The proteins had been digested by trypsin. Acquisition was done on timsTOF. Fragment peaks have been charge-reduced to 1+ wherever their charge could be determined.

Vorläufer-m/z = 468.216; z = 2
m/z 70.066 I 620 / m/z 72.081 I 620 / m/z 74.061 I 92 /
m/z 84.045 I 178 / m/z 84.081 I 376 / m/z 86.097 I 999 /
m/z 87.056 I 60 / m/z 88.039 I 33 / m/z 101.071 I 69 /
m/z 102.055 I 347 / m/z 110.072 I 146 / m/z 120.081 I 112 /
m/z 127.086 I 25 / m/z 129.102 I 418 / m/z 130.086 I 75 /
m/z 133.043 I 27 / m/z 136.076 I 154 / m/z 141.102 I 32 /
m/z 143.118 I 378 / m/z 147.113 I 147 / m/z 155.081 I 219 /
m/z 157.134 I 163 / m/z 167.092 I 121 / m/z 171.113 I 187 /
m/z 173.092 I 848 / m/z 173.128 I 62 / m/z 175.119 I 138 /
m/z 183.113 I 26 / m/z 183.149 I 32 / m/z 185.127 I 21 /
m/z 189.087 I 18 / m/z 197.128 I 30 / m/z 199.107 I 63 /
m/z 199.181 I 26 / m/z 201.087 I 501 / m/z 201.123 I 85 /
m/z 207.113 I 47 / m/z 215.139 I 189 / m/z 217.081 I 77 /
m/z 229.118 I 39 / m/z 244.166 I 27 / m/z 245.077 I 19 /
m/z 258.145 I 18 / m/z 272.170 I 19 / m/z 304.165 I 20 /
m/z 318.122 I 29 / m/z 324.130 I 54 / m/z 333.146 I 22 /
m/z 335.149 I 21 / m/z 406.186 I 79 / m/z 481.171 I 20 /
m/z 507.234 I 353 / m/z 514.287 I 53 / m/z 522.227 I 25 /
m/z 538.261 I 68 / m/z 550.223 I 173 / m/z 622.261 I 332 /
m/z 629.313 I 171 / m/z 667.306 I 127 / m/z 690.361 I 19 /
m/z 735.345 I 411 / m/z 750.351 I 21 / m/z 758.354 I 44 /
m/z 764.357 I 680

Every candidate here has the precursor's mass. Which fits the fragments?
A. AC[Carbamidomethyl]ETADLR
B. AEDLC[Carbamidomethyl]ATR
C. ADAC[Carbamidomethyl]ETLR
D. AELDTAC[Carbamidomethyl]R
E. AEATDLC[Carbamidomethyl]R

AELDTAC[Carbamidomethyl]R, candidate D.

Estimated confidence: near certain, 99%
Labelled peaks:
mz,ion
74.061,immonium T
84.045,immonium E-18
86.097,immonium L/I
88.039,immonium D
102.055,immonium E
133.043,immonium C(cam)
173.092,a2
175.119,y1
201.087,b2
318.122,y2-17
335.149,y2
406.186,y3
507.234,y4
622.261,y5
735.345,y6